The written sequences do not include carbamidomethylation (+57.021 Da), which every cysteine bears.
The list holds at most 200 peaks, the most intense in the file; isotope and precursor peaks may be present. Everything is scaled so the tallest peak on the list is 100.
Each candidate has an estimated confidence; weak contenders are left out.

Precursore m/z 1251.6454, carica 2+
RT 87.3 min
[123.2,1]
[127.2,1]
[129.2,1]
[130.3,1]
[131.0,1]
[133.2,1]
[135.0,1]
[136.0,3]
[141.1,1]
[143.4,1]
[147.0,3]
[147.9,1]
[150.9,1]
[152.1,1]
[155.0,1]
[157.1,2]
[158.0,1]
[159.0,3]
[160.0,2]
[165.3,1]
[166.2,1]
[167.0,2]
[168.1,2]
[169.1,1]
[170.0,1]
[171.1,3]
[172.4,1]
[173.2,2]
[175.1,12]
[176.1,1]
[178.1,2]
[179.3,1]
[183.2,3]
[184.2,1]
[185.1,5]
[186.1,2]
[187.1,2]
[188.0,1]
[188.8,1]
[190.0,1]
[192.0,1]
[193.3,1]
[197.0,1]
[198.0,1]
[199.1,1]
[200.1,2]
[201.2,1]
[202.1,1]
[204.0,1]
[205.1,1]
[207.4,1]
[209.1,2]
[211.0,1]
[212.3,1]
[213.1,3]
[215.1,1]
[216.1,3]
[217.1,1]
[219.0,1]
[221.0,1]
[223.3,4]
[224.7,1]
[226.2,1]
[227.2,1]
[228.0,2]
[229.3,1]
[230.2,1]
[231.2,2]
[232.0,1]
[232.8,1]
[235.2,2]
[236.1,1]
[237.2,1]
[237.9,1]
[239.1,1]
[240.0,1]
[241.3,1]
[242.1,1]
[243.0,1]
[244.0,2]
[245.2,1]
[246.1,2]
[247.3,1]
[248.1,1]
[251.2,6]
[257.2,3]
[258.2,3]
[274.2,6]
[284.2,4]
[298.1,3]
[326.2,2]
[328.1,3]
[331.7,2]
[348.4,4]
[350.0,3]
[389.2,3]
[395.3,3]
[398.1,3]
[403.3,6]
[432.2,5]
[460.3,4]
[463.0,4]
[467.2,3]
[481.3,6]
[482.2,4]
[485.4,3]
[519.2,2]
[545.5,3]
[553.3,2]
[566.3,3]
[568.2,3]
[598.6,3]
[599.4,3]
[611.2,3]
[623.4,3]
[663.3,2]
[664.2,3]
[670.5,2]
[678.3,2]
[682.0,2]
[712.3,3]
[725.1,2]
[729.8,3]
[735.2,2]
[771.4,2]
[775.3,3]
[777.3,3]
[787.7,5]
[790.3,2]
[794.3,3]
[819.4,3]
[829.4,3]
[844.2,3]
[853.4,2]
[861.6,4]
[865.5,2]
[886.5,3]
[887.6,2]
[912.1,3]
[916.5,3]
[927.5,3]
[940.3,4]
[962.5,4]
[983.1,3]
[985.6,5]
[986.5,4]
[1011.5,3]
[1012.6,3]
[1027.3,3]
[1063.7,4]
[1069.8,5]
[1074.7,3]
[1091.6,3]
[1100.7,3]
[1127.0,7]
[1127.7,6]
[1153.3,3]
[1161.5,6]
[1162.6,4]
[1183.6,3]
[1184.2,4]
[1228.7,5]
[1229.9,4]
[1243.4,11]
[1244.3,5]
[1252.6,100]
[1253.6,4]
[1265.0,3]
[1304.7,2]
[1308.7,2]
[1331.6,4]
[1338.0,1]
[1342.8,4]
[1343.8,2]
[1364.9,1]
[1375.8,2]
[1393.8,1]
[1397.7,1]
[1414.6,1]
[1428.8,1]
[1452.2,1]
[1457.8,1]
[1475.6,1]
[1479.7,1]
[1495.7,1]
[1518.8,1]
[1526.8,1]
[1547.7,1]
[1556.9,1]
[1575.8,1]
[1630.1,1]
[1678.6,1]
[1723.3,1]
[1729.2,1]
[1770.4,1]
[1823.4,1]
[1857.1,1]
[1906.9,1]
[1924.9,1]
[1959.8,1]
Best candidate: HLDDVTHEVDIKDVVGVIDEVR
Confidence: 99%
Error: +0.0 ppm | Explained intensity: 16% | Protein's organism: Mycolicibacterium smegmatis | Precursor neutral mass: 2501.276 Da
Identified fragments: 157.1 y1-H2O, 175.1 y1, 223.3 a2, 251.2 b2, 274.2 y2, 403.3 y3, 481.3 b4, 663.3 b6-H2O, 790.3 a7, 886.5 y8, 962.5 y17++, 985.6 y9, 986.5 y9 13C, 1100.7 y10, 1127.0 y20++, 1161.5 b10, 1162.6 b10 13C, 1228.7 y11

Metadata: Source species: Mycolicibacterium smegmatis. Conditions of this sample: material: whole cells; medium: Middlebrook 7H9; time: mid-exponential phase (OD600 0.8); genotype: wild type. The protease used was trypsin. Acquired on Orbitrap Fusion. Fragment tolerance: 0.5 m/z.